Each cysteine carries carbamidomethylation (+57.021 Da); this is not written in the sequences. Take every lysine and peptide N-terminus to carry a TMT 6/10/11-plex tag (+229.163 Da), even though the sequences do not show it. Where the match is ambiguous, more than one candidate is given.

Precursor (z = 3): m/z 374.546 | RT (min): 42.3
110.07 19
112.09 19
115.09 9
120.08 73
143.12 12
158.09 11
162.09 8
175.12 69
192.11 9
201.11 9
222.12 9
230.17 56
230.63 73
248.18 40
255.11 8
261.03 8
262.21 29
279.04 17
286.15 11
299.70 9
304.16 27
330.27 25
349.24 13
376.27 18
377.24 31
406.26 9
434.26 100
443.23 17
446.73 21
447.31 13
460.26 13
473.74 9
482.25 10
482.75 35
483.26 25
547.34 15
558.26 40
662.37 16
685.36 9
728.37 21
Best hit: FGIN[Deamidated]RER
ID confidence: confident, 99%
Modified residues: deamidation on N4
Share of listed intensity explained: 64%
Cleavages seen: 6 of 6
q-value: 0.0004
Neutral mass: 1120.616 Da
What each peak is:
110.07 19 ?
112.09 19 imm(R-NH3)
115.09 9 ?
120.08 73 imm(F)
143.12 12 ?
158.09 11 y(1)-NH3
162.09 8 ?
175.12 69 y(1)
192.11 9 ?
201.11 9 ?
222.12 9 y(3)-NH3^2
230.17 56 tag ion
230.63 73 y(3)^2
248.18 40 ?
255.11 8 ?
261.03 8 ?
262.21 29 ?
279.04 17 ?
286.15 11 y(2)-H2O
299.70 9 ?
304.16 27 y(2)
330.27 25 ?
349.24 13 a(1)
376.27 18 ?
377.24 31 b(1)
406.26 9 a(2)
434.26 100 b(2)
443.23 17 y(3)-NH3
446.73 21 ?
447.31 13 ?
460.26 13 y(3)
473.74 9 ?
482.25 10 ?
482.75 35 ?
483.26 25 ?
547.34 15 b(3)
558.26 40 y(4)-NH3
662.37 16 b(4)
685.36 9 ?
728.37 21 y(6)-NH3

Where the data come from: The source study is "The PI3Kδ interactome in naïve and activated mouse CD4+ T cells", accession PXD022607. The specimen is from Mus musculus. Sample conditions: material: CD4+ T cell blasts; extract: streptavidin affinity purification; mixed: p110δ-AviTag vs control pull-down, unstimulated vs TCR-stimulated. The digesting enzyme was trypsin. The spectra come from Q Exactive Plus, and fragmentation was by HCD.